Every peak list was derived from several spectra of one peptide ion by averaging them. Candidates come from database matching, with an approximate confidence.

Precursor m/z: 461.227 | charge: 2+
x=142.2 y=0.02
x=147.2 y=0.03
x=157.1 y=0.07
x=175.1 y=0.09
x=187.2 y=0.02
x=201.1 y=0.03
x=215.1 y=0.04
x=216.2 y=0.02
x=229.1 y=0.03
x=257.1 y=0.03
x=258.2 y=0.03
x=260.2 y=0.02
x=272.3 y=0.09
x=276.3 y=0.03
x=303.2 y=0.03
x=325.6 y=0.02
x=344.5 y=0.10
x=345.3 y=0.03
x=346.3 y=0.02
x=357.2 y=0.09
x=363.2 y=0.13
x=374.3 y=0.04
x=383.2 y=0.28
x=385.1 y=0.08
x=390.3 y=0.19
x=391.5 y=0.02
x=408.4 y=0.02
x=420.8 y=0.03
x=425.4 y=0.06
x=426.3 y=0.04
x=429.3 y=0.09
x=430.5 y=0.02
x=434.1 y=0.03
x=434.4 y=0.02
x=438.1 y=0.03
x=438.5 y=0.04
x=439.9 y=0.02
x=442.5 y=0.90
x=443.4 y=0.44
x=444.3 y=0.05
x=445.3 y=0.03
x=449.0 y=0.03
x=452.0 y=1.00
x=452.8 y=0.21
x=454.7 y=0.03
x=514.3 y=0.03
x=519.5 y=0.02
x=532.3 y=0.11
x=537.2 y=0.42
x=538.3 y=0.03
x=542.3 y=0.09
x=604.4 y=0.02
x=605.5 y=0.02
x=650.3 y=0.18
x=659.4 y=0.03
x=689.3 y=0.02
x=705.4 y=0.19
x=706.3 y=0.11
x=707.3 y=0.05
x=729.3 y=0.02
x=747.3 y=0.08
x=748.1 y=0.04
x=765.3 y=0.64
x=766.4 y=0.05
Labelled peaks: y1 +R at 175.1 | y2 +Q at 303.2 | y3 +S at 390.3 | y4 +M[Oxidation] at 537.2 | y5 +I at 650.3 | y6 +D at 765.3 | y6^2+ at 383.2 | b3 +GVD at 272.3 | b4 +I at 385.1 | b5 +M[Oxidation] at 532.3 | b5-H2O at 514.3 | b7-H2O at 729.3 | a4 at 357.2 | precursor-H2O^2+ at 452.0 | y4 iso1 at 538.3 | y6 iso1 at 766.4
Candidate: GVDIM[Oxidation]SQR (confident)
Monoisotopic mass: 920.4386 Da
Intensity explained: 49%
Backbone bonds with an ion: 6 of 7
Species: Schizosaccharomyces pombe
Residues the ladder does not order: G1-V2

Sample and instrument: Sample from Schizosaccharomyces pombe. Tandem mass spectra were obtained by CID. Low-resolution MS/MS; allow 0.5 m/z on fragment masses.